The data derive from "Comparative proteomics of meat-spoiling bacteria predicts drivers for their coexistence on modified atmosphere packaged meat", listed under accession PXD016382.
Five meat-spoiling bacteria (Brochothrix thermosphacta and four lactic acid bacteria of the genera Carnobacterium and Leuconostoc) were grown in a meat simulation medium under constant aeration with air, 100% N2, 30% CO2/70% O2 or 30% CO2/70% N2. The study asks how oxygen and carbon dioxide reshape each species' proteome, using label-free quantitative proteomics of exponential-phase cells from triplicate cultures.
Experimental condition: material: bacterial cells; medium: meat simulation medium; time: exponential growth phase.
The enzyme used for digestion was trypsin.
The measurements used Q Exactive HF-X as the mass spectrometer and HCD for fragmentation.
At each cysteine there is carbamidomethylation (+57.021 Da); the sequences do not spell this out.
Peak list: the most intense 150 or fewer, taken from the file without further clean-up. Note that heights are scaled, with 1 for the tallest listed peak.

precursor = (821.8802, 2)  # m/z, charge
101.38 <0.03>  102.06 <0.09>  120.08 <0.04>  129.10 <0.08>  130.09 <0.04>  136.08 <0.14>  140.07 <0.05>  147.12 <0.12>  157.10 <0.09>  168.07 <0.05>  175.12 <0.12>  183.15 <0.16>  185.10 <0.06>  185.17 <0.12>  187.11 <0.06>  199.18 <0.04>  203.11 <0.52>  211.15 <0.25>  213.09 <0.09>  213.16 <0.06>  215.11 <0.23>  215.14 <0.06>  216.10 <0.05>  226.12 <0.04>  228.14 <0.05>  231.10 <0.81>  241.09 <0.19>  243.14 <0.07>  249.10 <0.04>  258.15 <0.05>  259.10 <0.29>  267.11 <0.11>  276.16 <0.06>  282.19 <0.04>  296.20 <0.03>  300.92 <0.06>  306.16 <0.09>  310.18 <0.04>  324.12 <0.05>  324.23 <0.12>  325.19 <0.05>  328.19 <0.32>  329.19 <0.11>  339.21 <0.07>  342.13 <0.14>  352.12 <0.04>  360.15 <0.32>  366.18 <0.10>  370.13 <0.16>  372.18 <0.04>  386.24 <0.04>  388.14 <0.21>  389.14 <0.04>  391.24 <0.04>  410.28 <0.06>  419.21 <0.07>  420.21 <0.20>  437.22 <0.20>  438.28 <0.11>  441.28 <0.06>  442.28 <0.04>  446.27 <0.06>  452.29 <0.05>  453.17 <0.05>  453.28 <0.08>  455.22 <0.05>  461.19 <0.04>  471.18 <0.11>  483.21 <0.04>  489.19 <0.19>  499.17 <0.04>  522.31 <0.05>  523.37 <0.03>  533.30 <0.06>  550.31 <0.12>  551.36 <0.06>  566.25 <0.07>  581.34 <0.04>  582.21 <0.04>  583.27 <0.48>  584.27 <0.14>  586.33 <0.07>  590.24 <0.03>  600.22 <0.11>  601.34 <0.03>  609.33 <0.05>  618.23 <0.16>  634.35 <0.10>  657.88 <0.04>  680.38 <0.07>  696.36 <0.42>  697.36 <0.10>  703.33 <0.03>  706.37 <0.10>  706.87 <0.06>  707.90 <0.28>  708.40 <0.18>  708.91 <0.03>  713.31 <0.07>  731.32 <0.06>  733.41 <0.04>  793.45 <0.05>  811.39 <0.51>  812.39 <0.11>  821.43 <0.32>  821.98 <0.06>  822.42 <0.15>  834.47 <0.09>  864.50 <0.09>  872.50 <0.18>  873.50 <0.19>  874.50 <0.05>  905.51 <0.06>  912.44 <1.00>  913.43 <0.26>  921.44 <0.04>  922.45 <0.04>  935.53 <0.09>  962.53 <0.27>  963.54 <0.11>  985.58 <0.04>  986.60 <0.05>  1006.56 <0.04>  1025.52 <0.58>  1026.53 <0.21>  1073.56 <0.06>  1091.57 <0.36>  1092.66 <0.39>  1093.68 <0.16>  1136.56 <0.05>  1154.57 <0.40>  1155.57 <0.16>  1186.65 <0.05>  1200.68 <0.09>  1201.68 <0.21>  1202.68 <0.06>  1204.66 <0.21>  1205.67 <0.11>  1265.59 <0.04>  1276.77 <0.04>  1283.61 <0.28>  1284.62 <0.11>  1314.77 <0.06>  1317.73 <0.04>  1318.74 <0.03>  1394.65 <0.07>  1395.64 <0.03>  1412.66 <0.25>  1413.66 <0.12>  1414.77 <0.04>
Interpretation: TEEEELTDIYNMR
Conf.: almost certain
Chemical formula: C68H107N17O28S
Mass error: +16.2 ppm
Share of listed intensity explained: 50%
Cleavages seen: 11 of 12
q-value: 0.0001
From protein: Protein translocase subunit SecA (secA, A0A2X0R1Y7)
Position in protein: 375-387
Observed mass: 1641.746 Da
Explained peaks:
175.12  y1 +R
306.16  y2 +M
420.21  y3 +N
583.27  y4 +Y
696.36  y5 +I
811.39  y6 +D
912.44  y7 +T
1025.52  y8 +L
1154.57  y9 +E
1283.61  y10 +E
1412.66  y11 +E
231.10  b2 +TE
360.15  b3 +E
489.19  b4 +E
618.23  b5 +E
731.32  b6 +L
566.25  y4-NH3
1136.56  y9-H2O
1394.65  y11-H2O
213.09  b2-H2O
342.13  b3-H2O
471.18  b4-H2O
600.22  b5-H2O
713.31  b6-H2O
203.11  a2
461.19  a4
590.24  a5
215.14  int. LT
241.09  int. EE-H2O
243.14  int. EL
259.10  int. EE
370.13  int. EEE-H2O
372.18  int. EEL
388.14  int. EEE
102.06  E immonium
136.08  Y immonium
389.14  int. EEE iso1
697.36  y5 iso1
812.39  y6 iso1
913.43  y7 iso1
1026.53  y8 iso1
1155.57  y9 iso1
1284.62  y10 iso1
1395.64  y11-H2O iso1
1413.66  y11 iso1
Another precursor seems to contribute: VGAPLIEGATVTGTVEK, charge 2, m/z 821.47; its peaks: y1 147.12, b2 157.10, b3 228.14, y2 276.16, b4 325.19, b5 438.28, y5 533.30, b6 551.36, y6 634.35, y8 834.47, y9 905.51, y10 962.53, y11 1091.57, y12 1204.66